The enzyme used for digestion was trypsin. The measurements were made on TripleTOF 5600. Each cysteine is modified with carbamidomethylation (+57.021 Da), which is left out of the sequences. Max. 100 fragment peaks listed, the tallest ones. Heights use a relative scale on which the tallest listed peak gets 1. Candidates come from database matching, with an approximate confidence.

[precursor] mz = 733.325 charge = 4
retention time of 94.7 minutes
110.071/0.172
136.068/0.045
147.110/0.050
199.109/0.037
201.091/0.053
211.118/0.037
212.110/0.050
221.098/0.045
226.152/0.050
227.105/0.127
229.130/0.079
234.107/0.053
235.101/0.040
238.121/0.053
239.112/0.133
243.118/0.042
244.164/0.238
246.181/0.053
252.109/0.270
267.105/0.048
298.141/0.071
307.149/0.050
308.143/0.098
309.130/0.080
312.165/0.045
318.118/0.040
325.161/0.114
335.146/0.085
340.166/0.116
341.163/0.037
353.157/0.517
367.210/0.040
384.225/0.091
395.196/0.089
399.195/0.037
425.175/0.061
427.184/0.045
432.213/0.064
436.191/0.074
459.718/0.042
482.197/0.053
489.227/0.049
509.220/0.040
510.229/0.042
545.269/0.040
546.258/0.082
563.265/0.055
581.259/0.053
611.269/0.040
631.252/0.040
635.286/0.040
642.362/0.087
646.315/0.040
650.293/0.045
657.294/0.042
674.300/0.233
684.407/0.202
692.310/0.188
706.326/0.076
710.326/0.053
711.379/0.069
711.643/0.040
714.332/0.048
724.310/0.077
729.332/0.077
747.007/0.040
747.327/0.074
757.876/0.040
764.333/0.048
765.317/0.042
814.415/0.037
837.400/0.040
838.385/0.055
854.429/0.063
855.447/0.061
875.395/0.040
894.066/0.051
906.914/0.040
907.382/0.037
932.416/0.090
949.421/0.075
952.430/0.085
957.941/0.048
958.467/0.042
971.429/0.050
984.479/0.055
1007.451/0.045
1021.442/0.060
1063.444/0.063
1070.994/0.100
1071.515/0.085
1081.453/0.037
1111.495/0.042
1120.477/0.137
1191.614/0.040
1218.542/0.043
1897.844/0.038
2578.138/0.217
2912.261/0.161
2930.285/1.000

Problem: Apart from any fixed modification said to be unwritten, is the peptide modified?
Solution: Affirmative: phosphorylation on T27.

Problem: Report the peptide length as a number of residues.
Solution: The peptide is 29 residues long.

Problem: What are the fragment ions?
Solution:
2930.285  p
353.157  b4
252.109  b3
244.164  y2
674.300  b8-H2O
2578.138  y25
692.310  b8
110.071  immonium H
325.161  a4
1070.994  y21-H3PO4(2+)
384.225  y4-H3PO4
952.430  y9
335.146  b4-H2O
729.332  y14-H2O(2+)
298.141  int(PEA)
854.429  y9-H3PO4
1063.444  y10-H2O
425.175  y3
838.385  y8
482.197  y4
581.259  y16(3+)
710.326  y6
147.110  y1
971.429  y18(2+)
489.227  b6-H2O
764.333  y7-NH3
957.941  y19-H3PO4(2+)
427.184  int(PEAE)
1111.495  y21-NH3(2+)
757.876  y15-H3PO4(2+)
747.007  y21(3+)
906.914  y17(2+)
1081.453  y10

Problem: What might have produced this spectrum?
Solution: GGHTPGGQPEAEAEHSVAHENGAVEGT[Phospho]PK, probability 99%

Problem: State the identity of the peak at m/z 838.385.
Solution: Ion y8 is the peak at m/z 838.385: the last 8 residues (GAVEGTPK), charge 1+.

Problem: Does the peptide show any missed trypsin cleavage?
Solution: Missed cleavages: none.